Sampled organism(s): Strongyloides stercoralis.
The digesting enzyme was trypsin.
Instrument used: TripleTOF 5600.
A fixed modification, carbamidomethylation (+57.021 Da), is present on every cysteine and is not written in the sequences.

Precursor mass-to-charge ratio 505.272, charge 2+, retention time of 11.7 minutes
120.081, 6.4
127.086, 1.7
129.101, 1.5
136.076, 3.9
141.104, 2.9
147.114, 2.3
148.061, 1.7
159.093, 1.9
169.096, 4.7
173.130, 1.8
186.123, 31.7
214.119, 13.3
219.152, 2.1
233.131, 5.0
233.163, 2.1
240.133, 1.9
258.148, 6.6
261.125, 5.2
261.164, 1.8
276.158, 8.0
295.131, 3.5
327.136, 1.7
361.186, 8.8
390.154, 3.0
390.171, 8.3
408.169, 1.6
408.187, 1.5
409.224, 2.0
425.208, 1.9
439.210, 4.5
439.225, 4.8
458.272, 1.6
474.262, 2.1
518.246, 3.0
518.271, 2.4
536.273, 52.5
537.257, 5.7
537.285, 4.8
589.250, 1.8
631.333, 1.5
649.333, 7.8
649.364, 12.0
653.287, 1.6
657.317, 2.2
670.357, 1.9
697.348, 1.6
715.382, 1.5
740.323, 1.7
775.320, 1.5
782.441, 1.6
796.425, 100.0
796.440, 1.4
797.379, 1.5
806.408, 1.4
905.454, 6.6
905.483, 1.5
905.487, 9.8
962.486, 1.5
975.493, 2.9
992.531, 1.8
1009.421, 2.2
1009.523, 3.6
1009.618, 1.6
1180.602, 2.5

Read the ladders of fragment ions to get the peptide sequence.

A neutral mass of 1008.529 Da follows from the precursor at m/z 505.272 with charge 2+.

We read the y series from the C-terminus, starting from water plus a proton (19.018):
y1 147.114: +128.096 = K
y2 276.158: +129.044 = E
y3 439.225: +163.067 = Y
y4 536.273: +97.048 = P
y5 649.364: +113.091 = L/I
y6 796.425: +147.061 = F
MH+ minus the last y ion: 213.11 = a gap that could be G + R, or N + V

From the N-terminus, the b series, with one proton (1.007) as its origin:
b2 214.119: +213.112 = a gap that could be G + R, or N + V
b3 361.186: +147.067 = F
b4 474.262: +113.076 = L/I

Partial sequence: <gap 213.112>FLPYEK. L stands for leucine or isoleucine, which have the same mass.

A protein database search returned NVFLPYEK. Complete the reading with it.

213.112 = NV (calculated 213.111)
The whole peptide comes to 1008.528 Da, against 1008.529 measured.

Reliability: firm
Marked peaks: imm. F at 120.081; imm. Y at 136.076; y1 at 147.114; a2 at 186.123; b2 at 214.119; internal PY-CO at 233.131; y2-H2O at 258.148; internal PY at 261.125; y2 at 276.158; b3 at 361.186; y3 at 439.225; b4 at 474.262; y4-H2O at 518.271; y4 at 536.273; y5-H2O at 631.333; y5 at 649.364; y6 at 796.425